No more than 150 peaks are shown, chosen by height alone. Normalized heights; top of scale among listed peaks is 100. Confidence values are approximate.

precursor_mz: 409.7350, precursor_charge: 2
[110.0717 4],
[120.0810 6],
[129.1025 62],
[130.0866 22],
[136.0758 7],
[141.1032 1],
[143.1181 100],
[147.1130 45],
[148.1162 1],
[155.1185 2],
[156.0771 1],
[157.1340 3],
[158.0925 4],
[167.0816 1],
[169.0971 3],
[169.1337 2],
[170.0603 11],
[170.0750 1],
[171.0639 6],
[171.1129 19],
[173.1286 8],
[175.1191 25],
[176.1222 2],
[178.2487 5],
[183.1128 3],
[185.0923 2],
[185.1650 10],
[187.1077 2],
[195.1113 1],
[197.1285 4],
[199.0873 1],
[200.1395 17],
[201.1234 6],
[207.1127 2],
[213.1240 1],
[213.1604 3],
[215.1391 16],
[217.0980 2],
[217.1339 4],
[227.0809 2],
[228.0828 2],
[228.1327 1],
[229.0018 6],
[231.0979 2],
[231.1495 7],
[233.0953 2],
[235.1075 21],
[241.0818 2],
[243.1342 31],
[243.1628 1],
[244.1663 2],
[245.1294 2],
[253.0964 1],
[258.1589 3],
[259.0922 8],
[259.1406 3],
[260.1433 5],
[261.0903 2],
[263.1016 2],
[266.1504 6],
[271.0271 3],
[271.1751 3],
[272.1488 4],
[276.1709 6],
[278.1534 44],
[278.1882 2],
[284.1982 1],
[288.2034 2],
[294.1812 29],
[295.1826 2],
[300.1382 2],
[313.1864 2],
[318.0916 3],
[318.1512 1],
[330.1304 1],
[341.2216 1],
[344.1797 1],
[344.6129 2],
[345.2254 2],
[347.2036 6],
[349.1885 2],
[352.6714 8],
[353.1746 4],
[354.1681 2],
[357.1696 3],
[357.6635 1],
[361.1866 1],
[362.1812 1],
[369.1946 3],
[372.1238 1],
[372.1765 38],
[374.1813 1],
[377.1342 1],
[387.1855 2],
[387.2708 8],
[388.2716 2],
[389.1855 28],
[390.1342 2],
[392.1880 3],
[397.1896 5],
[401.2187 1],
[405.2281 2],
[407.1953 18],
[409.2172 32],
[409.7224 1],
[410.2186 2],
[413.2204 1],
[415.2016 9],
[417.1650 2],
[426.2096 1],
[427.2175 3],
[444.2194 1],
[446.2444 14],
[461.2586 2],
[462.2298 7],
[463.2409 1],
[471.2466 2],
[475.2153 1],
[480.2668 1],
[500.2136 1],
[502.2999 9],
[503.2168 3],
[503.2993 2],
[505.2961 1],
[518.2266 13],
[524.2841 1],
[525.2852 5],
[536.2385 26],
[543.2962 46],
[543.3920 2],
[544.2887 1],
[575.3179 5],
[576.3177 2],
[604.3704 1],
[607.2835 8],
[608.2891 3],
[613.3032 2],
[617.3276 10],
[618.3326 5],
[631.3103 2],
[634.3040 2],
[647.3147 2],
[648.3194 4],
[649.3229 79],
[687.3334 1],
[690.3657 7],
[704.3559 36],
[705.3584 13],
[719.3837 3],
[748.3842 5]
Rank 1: KFPPAMK 99%
Calculated monoisotopic mass: 817.4520 Da | Error: +4.2 ppm | Matched intensity: 23% | Backbone bonds with an ion: 6 of 6 | Precursor neutral mass: 817.455 Da | Order not shown by the fragments: none
Peak assignments: immonium F 120.0810, y1-H2O 129.1025, y1-NH3 130.0866, y1 147.1130, y1 M+1 148.1162, b2-H2O 258.1589, y2-H2O 260.1433, y5²⁺ 272.1488, b2 276.1709, y2 278.1534, a3 345.2254, y3 349.1885, precursor-NH3²⁺ 401.2187, y4 446.2444, b5-NH3 524.2841, y5 543.2962, y6 690.3657
Likely co-fragmented peptide: ISDDVIR (2+, m/z 409.22): y1 175.1191, b2 201.1234, y2 288.2034, y3 387.2708, y4 502.2999, y5 617.3276, y6 704.3559

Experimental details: Biological source: Moorella thermoacetica ATCC 39073. Sample conditions: strain: ATCC 39073. Digest: trypsin. Data were collected with HCD fragmentation on Orbitrap Fusion Lumos.